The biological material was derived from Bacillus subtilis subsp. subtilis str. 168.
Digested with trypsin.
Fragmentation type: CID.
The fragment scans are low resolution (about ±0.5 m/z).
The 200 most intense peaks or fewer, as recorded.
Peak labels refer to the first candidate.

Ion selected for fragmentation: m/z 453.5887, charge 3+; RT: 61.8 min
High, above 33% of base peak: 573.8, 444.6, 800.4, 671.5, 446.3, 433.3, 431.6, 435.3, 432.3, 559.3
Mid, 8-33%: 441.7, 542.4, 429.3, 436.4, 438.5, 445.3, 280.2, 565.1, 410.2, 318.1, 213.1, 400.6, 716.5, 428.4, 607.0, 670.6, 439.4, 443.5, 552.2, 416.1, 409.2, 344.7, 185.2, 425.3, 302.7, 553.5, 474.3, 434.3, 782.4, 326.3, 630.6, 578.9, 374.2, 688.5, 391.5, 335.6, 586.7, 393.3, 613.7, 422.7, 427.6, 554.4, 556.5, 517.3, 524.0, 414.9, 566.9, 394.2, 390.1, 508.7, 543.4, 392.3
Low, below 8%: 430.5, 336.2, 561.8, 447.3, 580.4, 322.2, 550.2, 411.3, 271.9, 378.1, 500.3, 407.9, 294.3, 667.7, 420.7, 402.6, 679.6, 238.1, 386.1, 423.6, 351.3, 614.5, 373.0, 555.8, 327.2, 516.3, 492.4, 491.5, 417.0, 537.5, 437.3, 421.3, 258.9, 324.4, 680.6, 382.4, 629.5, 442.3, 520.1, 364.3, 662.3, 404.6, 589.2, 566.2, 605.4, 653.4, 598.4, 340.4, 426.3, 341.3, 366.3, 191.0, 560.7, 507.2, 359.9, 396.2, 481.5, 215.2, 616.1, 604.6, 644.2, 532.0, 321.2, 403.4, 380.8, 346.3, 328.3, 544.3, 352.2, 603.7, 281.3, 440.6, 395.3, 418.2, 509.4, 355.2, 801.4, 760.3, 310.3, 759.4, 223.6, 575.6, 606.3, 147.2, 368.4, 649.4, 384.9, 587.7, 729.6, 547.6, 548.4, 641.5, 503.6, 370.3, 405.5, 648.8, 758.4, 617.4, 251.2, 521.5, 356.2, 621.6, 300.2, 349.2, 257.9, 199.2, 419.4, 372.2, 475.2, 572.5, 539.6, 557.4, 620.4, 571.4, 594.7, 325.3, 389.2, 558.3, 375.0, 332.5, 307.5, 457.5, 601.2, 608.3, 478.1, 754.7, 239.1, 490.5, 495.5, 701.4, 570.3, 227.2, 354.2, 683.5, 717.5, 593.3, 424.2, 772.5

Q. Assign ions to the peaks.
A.
m/z 147.2: y1 +K
m/z 318.1: y2 +K[Carbamyl]
m/z 446.3: y3 +Q
m/z 559.3: y4 +I
m/z 688.5: y5 +E
m/z 344.7: y5^2+
m/z 409.2: y6^2+ +E
m/z 517.3: y8^2+ +SE
m/z 573.8: y9^2+ +I
m/z 630.6: y10^2+ +L
m/z 213.1: b2 +VL
m/z 326.3: b3 +I
m/z 542.4: b5 +SE
m/z 671.5: b6 +E
m/z 800.4: b7 +E
m/z 607.0: b10^2+ +IQK[Carbamyl]
m/z 782.4: b7-H2O
m/z 185.2: a2
m/z 447.3: y3 isotope
m/z 543.4: b5 isotope
m/z 801.4: b7 isotope

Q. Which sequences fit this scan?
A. VLISEEEIQK[Carbamyl]K
Match confidence: 85%
Next best: none